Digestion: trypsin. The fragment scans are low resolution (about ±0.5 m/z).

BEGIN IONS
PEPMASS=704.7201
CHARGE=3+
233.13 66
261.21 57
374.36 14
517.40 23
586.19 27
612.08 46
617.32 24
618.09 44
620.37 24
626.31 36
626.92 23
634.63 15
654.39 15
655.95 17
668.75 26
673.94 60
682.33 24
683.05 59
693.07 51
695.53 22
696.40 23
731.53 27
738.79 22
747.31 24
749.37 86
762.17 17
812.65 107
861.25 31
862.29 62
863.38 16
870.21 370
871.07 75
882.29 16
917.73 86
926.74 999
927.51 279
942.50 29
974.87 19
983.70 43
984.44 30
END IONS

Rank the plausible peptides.
FLIDTNTHPQTITILQTR
Probability: 99%

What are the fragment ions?
  233.13 a2
  261.21 b2
  374.36 b3
  517.40 y4
  586.19 y10++
  731.53 y6
  812.65 y14++
  870.21 y15++
  917.73 y16-H2O++
  926.74 y16++
  942.50 b8

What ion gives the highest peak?
At m/z 926.74: y16++, corresponding to the last 16 residues (IDTNTHPQTITILQTR), charge 2+.

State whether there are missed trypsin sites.
Missed cleavages: none.

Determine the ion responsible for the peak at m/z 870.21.
For m/z 870.21, the assignment is y15++: the last 15 residues (DTNTHPQTITILQTR), charge 2+.

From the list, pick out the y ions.
y4, y6, y10, y14, y15 and y16.